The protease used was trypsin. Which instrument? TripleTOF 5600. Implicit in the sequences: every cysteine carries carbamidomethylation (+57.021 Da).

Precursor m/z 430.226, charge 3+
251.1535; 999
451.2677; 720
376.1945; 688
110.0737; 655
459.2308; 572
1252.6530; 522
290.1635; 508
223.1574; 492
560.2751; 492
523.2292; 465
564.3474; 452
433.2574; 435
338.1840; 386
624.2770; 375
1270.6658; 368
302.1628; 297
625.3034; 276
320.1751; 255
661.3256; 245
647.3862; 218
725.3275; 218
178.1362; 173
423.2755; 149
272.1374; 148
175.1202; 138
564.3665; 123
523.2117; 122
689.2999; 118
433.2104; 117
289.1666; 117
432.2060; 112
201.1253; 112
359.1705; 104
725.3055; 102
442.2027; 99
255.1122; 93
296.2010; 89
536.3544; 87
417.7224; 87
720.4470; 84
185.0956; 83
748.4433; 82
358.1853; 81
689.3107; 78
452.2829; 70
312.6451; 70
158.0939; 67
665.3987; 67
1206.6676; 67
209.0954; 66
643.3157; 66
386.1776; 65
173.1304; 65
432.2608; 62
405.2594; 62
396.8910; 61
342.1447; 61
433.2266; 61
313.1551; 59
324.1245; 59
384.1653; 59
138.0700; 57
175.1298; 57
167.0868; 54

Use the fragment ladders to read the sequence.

Taking the precursor at m/z 430.226 with its charge of 3+, we get a neutral mass of 1287.656 Da.

Stepping through the y ions from the C-terminus, beginning from water plus a proton (19.018):
y1 175.1202: +156.1024 = R
y2 289.1666: +114.0464 = N
y3 376.1945: +87.0279 = S
y4 523.2292: +147.0347 = M(+15.99)
y5 624.2770: +101.0478 = T
y6 725.3275: +101.0505 = T
Mass difference, last y ion to MH+: 563.34 = an unread stretch

b series, reading in from the N-terminus, initial value a proton (1.007):
b2 251.1535: +250.1462 = possibly H + L/I (order not shown)
b3 338.1840: +87.0305 = S
b4 451.2677: +113.0837 = L/I
b5 564.3474: +113.0797 = L/I
b6 665.3987: +101.0513 = T

These steps get as far as [250.1462]SLLTTM[Oxidation]SNR, leaving the gaps open. Read L as L or I.

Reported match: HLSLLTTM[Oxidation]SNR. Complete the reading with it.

250.1462 = HL (calculated 250.143)
Its calculated mass is 1287.661 Da, and the precursor gives 1287.656.

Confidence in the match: secure, 99%
Peak annotations: 110.0737 = imm H, 158.0939 = y1-NH3, 173.1304 = internal LS-CO, 175.1202 = y1, 201.1253 = internal LS, 223.1574 = a2, 251.1535 = b2, 272.1374 = y2-NH3, 289.1666 = y2, 312.6451 = y5^2, 320.1751 = b3-H2O, 338.1840 = b3, 358.1853 = y3-H2O, 359.1705 = y3-NH3, 376.1945 = y3, 423.2755 = a4, 433.2574 = b4-H2O, 451.2677 = b4, 459.2308 = y4-CH4SO, 523.2292 = y4, 536.3544 = a5, 564.3474 = b5, 624.2770 = y5, 647.3862 = b6-H2O, 661.3256 = y6-CH4SO, 665.3987 = b6, 725.3275 = y6, 748.4433 = b7-H2O